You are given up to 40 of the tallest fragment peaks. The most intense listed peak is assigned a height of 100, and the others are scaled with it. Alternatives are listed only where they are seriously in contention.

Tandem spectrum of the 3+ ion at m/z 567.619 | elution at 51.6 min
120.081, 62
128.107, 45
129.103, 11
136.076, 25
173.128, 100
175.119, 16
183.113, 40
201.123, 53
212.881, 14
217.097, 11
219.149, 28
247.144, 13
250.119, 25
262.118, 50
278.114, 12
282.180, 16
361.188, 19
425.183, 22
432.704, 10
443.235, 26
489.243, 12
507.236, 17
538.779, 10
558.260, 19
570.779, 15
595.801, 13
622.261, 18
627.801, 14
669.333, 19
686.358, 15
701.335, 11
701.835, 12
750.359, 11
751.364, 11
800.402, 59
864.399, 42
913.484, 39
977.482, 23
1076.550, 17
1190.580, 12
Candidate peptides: {"VTVFNYINKDM[+15.9949]NAR": "99%"}
Chemical formula: C74H117N21O23S
Calculated mass: 1699.8352 Da
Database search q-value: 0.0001
Source protein: Uncharacterized protein (DPMN_187041, A0A9D4I8P9)
Taxon: Dreissena polymorpha
Residues the ladder does not order: V1-T2, M11-A13
Annotation: imm. F at 120.08; imm. Y at 136.08; a2 at 173.13; y1 at 175.12; b2-H2O at 183.11; b2 at 201.12; internal VF-CO at 219.15; internal VF at 247.14; internal NY-CO at 250.12; internal FN at 262.12; internal NY at 278.11; b3-H2O at 282.18; internal VFN at 361.19; internal FNY at 425.18; y7++ at 432.70; y4-CH4SO at 443.24; y8++ at 489.24; y4 at 507.24; y9-CH4SO++ at 538.78; y5-CH4SO at 558.26; y9++ at 570.78; y10-CH4SO++ at 595.80; y5 at 622.26; y10++ at 627.80; y11-CH4SO++ at 669.33; y6-CH4SO at 686.36; y11++ at 701.34; y11++ isotope at 701.84; y6 at 750.36; y7-CH4SO at 800.40; y7 at 864.40; y8-CH4SO at 913.48; y8 at 977.48; y9-CH4SO at 1076.55

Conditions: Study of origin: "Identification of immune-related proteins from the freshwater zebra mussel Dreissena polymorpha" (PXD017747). In terms of species, the sample is from Dreissena polymorpha. The digestion used trypsin. Instrument of acquisition: Q Exactive HF.